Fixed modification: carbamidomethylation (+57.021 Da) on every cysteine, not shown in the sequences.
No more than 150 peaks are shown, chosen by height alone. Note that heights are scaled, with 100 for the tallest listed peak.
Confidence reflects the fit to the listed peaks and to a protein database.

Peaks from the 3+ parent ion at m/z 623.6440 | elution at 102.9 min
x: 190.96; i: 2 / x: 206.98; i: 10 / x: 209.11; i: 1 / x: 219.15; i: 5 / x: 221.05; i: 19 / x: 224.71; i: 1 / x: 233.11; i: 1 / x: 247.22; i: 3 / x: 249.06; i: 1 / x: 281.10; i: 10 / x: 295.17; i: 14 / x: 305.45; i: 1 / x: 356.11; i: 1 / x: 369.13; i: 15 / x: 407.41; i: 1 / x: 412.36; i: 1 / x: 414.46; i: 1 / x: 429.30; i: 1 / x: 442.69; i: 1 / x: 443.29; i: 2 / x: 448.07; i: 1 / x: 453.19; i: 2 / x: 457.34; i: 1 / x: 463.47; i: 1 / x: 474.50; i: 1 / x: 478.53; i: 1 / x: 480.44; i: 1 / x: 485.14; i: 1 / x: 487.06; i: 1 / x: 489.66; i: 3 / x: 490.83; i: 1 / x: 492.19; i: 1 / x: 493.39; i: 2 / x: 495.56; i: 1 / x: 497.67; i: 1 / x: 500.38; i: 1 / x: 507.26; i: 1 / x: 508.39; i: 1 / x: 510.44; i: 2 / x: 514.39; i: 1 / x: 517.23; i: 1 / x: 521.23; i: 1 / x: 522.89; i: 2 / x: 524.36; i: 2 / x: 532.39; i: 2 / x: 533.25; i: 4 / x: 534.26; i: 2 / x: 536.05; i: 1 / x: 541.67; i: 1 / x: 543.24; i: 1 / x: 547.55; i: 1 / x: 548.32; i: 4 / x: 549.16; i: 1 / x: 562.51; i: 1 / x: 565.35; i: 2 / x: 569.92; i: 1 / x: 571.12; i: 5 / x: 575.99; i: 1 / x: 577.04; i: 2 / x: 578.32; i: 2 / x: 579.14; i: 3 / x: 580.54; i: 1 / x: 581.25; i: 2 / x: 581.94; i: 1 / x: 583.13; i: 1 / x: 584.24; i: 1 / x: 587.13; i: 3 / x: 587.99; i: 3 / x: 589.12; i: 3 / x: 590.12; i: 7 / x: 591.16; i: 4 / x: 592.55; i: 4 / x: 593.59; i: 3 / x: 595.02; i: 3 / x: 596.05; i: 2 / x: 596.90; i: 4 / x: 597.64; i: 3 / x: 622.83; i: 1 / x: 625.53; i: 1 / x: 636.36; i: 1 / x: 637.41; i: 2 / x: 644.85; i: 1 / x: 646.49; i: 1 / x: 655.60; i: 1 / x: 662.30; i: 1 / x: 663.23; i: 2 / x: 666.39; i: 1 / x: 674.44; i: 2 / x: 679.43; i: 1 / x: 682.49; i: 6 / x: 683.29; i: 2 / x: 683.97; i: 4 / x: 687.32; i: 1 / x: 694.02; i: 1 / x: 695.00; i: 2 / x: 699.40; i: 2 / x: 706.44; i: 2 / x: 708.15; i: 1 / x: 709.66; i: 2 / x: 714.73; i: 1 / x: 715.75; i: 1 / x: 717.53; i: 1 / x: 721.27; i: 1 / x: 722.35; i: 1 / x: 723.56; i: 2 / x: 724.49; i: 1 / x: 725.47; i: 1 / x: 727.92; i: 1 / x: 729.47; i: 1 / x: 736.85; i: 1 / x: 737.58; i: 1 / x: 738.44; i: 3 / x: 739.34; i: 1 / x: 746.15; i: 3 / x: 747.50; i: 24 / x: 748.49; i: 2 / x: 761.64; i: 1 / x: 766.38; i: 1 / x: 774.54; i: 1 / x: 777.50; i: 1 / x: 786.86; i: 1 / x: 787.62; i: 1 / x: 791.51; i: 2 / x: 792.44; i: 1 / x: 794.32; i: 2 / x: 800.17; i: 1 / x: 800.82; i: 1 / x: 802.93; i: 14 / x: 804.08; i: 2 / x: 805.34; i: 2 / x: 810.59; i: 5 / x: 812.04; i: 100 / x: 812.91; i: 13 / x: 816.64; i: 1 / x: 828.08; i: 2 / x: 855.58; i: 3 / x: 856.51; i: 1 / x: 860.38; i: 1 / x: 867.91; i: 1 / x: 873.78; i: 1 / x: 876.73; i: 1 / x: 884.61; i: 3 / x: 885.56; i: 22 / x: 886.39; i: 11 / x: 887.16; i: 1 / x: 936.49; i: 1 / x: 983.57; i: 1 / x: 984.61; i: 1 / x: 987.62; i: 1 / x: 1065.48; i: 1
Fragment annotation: 206.98 y3++, 219.15 a2, 247.22 b2, 281.10 y2-H2O, 533.25 y8++, 548.32 y4, 549.16 y4 isotope, 747.50 y12++, 802.93 y13-H2O++, 812.04 y13++, 885.56 y14++
Potential peptides:
1) VFEEDALSWEDK[Label:13C(6)15N(2)]LNR[Label:13C(6)15N(4)] (99%)
Modifications: a heavy SILAC label on K12 and a heavy SILAC label on R15
Molecular formula: C70[13C]12H123N15[15N]6O28
Theoretical neutral mass: 1867.9071 Da
Error: +1.6 ppm
Matched intensity: 40%
Bond coverage: 6 of 14
Protein match: Cytoplasmic dynein 1 heavy chain 1 (DYNC1H1, Q14204)
Residues: 1515-1529
Protein's organism: Homo sapiens
Precursor neutral mass: 1867.910 Da

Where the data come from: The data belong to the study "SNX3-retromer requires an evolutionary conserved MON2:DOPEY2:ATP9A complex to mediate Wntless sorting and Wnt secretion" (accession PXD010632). Sample from Homo sapiens. Experimental condition: strain: RPE-1; material: cell lysate; extract: GFP nanotrap immunoprecipitation; silac channels: GFP (light), GFP-SNX3 (medium), GFP-SNX12 (heavy). The proteins underwent trypsin digestion. Instrument: LTQ Orbitrap Velos, CID. Expect fragment mass errors of up to 0.5 m/z.